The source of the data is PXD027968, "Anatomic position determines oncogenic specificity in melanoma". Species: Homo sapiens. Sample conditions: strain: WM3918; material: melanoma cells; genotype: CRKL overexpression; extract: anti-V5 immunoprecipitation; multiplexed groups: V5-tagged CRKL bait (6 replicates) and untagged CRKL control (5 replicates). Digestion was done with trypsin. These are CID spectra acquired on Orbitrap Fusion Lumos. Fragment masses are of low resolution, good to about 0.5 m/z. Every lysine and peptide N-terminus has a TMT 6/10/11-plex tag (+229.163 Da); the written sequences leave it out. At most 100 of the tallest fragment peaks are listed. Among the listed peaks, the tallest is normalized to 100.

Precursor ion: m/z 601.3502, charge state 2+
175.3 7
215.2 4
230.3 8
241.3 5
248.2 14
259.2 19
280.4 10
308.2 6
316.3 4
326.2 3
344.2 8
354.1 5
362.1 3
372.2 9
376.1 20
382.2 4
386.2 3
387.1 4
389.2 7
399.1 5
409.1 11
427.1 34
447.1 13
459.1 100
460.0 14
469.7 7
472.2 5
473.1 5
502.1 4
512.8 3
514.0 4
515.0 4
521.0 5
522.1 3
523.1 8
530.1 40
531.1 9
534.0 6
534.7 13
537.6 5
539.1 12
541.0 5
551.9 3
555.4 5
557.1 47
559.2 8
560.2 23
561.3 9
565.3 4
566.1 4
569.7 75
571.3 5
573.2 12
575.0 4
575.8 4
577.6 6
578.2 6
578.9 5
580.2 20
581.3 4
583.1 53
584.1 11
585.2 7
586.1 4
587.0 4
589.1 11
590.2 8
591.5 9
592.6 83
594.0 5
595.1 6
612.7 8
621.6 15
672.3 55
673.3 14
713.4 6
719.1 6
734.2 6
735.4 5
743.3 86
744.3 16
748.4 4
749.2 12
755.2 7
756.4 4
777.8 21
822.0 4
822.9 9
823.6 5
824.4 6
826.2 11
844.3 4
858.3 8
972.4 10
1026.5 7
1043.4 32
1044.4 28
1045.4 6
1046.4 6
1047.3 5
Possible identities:
* NDAPQAK - 0.95
Chemical formula: C46[13C]8H90N12[15N]2O16; Matched intensity: 38%; Protein's organism: Homo sapiens; Measured neutral mass: 1200.686 Da
Matched peaks: 344.2 = b1+; 372.2 = y5++; 376.1 = y1+; 447.1 = y2+; 459.1 = b2+; 460.0 = b2+ iso1; 502.1 = a3+; 530.1 = b3+; 531.1 = b3+ iso1; 592.6 = prec-H2O++; 672.3 = y4+; 673.3 = y4+ iso1; 743.3 = y5+; 744.3 = y5+ iso1; 755.2 = b5+; 756.4 = b5+ iso1; 826.2 = b6+; 858.3 = y6+